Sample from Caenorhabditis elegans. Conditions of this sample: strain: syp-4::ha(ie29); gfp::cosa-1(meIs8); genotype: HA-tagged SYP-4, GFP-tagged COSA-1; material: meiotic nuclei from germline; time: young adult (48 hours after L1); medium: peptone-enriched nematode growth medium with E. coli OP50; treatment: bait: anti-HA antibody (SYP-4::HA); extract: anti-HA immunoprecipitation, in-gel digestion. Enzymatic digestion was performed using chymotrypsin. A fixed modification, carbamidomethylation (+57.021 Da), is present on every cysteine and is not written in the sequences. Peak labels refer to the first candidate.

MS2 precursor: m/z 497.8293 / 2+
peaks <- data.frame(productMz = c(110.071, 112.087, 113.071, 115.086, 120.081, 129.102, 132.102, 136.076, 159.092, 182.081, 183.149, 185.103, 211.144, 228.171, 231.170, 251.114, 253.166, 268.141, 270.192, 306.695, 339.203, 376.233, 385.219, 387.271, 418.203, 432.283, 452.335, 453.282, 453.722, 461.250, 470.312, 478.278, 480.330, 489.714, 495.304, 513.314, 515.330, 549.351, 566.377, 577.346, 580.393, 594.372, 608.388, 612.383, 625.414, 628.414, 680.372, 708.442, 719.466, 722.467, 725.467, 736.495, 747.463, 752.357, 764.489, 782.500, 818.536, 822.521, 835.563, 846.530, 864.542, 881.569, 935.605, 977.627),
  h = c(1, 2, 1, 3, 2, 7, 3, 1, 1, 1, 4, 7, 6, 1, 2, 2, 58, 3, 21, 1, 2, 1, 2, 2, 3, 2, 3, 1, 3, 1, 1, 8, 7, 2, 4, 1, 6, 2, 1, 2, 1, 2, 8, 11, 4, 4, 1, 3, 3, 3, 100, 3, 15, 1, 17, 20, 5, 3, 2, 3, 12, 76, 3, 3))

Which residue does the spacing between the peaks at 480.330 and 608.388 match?
A residue mass of 128.059, that of glutamine (Q), matches the observed gap of 128.058.

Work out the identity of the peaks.
mz,ion
132.102,y(1)
231.170,y(2)
387.271,y(3)
515.330,y(4)
628.414,y(5)
725.467,y(6)
881.569,y(7)
270.192,b(2)
480.330,b(4)
608.388,b(5)
764.489,b(6)
432.283,b(7)++
708.442,y(6)-NH3
864.542,y(7)-NH3
253.166,b(2)-NH3
747.463,b(6)-NH3
846.530,b(7)-NH3
452.335,a(4)
580.393,a(5)
736.495,a(6)
183.149,PI-CO internal
211.144,PI internal
339.203,PIQ internal
495.304,RPIQ internal
594.372,PIQRV internal
112.087,immonium R-NH3

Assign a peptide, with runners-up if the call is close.
IRPIQRVL - confident, 99%

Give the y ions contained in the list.
y1, y2, y3, y4, y5, y6 and y7.